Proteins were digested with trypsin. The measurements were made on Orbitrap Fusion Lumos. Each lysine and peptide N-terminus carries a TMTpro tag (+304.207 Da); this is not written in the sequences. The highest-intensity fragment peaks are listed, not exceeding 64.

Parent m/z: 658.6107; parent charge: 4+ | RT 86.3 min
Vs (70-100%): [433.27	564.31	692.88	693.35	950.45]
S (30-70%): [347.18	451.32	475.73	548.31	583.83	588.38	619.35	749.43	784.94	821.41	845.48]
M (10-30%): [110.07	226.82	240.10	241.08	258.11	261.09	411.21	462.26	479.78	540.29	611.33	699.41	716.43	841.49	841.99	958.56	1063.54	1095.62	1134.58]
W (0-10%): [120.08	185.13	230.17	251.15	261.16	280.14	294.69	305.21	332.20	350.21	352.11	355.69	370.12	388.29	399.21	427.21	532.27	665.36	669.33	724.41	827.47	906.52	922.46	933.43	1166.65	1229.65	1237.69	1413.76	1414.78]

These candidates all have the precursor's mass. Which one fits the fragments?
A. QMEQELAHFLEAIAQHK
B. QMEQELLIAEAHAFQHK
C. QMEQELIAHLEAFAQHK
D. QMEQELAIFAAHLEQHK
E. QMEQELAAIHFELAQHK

D

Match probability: 0.99
Interpreted peaks:
ion	m/z
y_1	451.32
y_2	588.38
y_2(2+)	294.69
y_3	716.43
y_4	845.48
y_5	958.56
y_5(2+)	479.78
y_6	1095.62
y_6(2+)	548.31
y_7	1166.65
y_7(2+)	583.83
y_8	1237.69
y_8(2+)	619.35
y_9(2+)	692.88
y_9(3+)	462.26
y_10(2+)	749.43
y_11(2+)	784.94
y_12(2+)	841.49
b_1	433.27
b_2	564.31
b_3	693.35
b_4	821.41
b_5	950.45
b_6	1063.54
b_7	1134.58
y_3-17	699.41
y_3-17(2+)	350.21
y_4-18	827.47
b_5-17	933.43
b_8-18	1229.65
a_3	665.36
a_5	922.46
int(LA)	185.13
int(EQ-18)	240.10
int(HL)	251.15
int(EQ)	258.11
int(ME)	261.09
int(IF)	261.16
int(AAH)	280.14
int(AIF)	332.20
int(FAAH)	427.21
imm. H	110.07
imm. F	120.08
cleaved tag	305.21
y_12(2+) iso1	841.99